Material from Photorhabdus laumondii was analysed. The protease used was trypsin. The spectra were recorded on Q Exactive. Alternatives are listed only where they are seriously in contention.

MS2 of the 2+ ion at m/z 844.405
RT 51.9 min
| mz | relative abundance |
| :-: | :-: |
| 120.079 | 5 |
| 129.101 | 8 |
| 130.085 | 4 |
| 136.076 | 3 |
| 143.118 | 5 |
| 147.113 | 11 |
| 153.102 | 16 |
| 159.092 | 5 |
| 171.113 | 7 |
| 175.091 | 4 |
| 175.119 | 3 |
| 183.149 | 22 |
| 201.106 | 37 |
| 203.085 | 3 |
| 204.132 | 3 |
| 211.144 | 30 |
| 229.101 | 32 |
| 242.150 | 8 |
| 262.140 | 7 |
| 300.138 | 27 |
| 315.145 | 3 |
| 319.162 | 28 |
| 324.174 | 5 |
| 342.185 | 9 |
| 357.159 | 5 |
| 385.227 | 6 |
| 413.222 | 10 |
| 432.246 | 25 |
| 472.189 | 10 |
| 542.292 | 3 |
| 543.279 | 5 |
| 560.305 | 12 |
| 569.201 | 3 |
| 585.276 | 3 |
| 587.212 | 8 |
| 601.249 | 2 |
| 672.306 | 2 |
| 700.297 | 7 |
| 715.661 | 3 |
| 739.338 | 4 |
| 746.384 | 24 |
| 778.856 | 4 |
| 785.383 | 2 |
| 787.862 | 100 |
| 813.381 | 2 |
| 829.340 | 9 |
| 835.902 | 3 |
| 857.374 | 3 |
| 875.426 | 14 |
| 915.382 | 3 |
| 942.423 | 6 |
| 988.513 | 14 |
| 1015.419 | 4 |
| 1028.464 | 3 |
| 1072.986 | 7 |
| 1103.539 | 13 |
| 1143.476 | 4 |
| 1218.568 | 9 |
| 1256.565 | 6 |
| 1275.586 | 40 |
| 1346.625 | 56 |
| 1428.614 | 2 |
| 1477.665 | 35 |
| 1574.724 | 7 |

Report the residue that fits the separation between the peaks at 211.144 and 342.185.
The spacing comes out at 131.041. That corresponds to methionine (M), residue mass 131.040.

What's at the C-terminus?
It is lysine (K).

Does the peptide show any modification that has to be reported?
Modifications to report: none.

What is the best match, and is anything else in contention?
IPMAGDDLEWQLGDK, 99%

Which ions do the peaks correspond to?
mz,ion
129.101,y1-H2O
130.085,y1-NH3
143.118,internal LG-CO
147.113,y1
159.092,immonium W
171.113,internal LG
175.091,internal MA-CO
183.149,a2
201.106,internal PM-CO
203.085,internal MA
211.144,b2
229.101,internal PM
242.150,internal QL
262.140,y2
300.138,internal PMA
315.145,internal WQ
319.162,y3
324.174,b3-H2O
342.185,b3
357.159,internal PMAG
385.227,a4
413.222,b4
432.246,y4
472.189,internal PMAGD
542.292,y5-H2O
543.279,y5-NH3
560.305,y5
585.276,b6
587.212,internal PMAGDD
672.306,a7
700.297,b7
739.338,y13 2+
746.384,y6
778.856,y14-H2O 2+
785.383,a8
787.862,y14 2+
813.381,b8
875.426,y7
942.423,b9
988.513,y8
1103.539,y9
1218.568,y10
1256.565,b11
1275.586,y11
1346.625,y12
1477.665,y13
1574.724,y14

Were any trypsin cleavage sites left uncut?
Zero.

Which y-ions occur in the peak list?
y1, y2, y3, y4, y5, y6, y7, y8, y9, y10, y11, y12, y13 and y14.